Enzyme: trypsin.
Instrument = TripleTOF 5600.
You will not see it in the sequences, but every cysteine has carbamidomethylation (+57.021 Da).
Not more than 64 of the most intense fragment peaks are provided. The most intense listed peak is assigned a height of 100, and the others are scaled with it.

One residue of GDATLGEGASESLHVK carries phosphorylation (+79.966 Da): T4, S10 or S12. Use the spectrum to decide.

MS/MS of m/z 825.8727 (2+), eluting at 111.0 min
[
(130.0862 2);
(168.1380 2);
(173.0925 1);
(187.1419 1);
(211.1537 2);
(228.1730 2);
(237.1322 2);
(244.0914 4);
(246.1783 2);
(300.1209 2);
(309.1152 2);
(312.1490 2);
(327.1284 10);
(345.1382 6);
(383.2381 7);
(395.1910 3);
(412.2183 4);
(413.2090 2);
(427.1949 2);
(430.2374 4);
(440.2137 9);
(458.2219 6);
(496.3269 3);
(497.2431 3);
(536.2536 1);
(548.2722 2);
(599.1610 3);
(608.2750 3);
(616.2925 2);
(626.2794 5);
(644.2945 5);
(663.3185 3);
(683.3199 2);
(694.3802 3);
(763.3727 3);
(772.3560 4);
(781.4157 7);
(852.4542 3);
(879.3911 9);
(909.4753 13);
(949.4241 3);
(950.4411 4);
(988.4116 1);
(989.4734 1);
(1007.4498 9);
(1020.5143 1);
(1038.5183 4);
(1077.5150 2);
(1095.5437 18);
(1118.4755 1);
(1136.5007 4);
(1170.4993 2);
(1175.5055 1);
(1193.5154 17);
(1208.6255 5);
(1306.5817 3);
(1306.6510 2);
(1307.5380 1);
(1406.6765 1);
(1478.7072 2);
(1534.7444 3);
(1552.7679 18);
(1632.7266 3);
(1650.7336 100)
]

Site assignment: S12 (GDATLGEGASES[Phospho]LHVK). Ion(s) y5 at 663.3185 and b11 at 988.4116: match for S12, no match for S10. Fits S12, not T4: y7 at 879.3911, y9 at 1007.4498 and y11 at 1193.5154.

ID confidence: confident, 98%
Annotation: 1650.73 parent, 1095.54 y11-H3PO4, 1193.52 y11, 909.48 y9-H3PO4, 327.13 b4-H2O, 1007.45 y9, 440.21 b5-H2O, 879.39 y7, 383.24 y3, 781.42 y7-H3PO4, 345.14 b4, 458.22 b5, 626.28 b7-H2O, 1208.63 y12-H3PO4, 644.29 b7, 1038.52 y10-H3PO4, 772.36 b9, 244.09 b3, 950.44 y8, 1136.50 y10, 496.33 y4, 852.45 y8-H3PO4, 497.24 b6-H2O, 663.32 y5, 694.38 y6-H3PO4, 1306.58 y12, 237.13 internal-HV, 246.18 y2, 1478.71 y14, 548.27 y11-H3PO4++, 1170.50 b13-H3PO4, 130.09 y1-NH3, 616.29 a7, 173.09 internal-AT, 988.41 b11, 1175.51 y11-H2O, 1118.48 y10-H2O, 1406.68 b15-H3PO4